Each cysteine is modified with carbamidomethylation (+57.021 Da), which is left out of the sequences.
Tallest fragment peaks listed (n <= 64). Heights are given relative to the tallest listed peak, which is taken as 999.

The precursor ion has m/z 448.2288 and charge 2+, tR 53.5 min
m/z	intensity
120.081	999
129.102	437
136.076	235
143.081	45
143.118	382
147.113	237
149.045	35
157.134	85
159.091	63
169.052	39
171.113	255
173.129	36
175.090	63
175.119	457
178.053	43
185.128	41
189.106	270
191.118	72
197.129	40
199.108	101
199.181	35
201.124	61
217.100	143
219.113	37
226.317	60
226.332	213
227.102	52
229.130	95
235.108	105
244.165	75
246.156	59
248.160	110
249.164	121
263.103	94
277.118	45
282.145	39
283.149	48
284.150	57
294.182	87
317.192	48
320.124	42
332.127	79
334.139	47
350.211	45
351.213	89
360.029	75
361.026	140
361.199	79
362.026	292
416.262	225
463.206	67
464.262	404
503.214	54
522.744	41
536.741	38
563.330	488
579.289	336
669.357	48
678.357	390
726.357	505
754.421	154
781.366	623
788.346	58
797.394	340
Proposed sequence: PEFEVFK
Est. probability: 25%
Measured neutral mass: 894.443 Da
Peak assignments: 120.081 Imm-F | 129.102 y1-H2O | 147.113 y1 | 199.108 a2 | 227.102 b2 | 294.182 y2 | 503.214 b4 | 669.357 y5

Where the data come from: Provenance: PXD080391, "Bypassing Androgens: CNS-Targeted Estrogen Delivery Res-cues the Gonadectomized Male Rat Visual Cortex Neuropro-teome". Sample species: Rattus norvegicus. Recorded for this sample: strain: Brown Norway; material: visual cortex; treatment: orchiectomy. enzyme=trypsin. The instrument was Orbitrap Exploris 480.